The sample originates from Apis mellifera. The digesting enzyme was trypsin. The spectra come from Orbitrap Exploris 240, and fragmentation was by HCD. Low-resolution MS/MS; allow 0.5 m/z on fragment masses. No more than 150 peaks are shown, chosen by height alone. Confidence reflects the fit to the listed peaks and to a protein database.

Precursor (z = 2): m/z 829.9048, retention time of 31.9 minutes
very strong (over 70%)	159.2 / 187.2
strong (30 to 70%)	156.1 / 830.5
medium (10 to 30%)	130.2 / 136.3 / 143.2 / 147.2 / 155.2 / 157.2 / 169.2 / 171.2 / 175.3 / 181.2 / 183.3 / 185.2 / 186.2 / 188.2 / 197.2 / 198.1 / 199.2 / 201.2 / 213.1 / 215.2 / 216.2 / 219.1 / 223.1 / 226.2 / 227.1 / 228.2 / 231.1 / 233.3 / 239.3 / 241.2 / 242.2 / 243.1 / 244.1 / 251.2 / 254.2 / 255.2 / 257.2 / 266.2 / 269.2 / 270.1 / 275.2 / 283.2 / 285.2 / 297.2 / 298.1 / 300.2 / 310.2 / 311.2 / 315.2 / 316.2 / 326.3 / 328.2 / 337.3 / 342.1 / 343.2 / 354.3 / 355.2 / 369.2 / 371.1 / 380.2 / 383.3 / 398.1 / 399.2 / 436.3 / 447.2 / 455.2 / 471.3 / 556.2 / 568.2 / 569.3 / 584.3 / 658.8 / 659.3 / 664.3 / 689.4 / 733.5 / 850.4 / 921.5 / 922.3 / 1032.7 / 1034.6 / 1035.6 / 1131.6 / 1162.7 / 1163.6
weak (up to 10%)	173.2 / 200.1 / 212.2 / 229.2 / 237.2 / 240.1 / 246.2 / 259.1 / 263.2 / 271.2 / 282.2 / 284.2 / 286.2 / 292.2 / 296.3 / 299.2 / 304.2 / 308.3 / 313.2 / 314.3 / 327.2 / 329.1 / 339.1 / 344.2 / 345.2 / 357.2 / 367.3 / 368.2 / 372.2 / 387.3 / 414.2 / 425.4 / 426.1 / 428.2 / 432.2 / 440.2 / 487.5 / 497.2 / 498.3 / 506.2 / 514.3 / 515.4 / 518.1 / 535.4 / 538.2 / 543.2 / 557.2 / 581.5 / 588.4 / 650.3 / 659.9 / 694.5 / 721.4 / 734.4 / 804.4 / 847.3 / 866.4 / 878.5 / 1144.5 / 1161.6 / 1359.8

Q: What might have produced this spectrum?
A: SVIPTEADNYNSLVH
Conf.: 99%

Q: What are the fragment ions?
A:
mz,ion
136.3,immonium Y
156.1,y1
159.2,a2
169.2,b2-18
187.2,b2
237.2,y2-18
255.2,y2
282.2,b3-18
300.2,b3
455.2,y4
569.3,y5
1032.7,y9
1161.6,y10
1359.8,y12

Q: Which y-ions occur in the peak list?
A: y1, y2, y4, y5, y9, y10 and y12.

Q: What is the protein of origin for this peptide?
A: alpha-glucosidase (552381, A0A7M7RD50), residues 363 to 377.

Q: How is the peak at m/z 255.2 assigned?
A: The peak at m/z 255.2 comes from y2, that is, the last 2 residues (VH), charge 1+.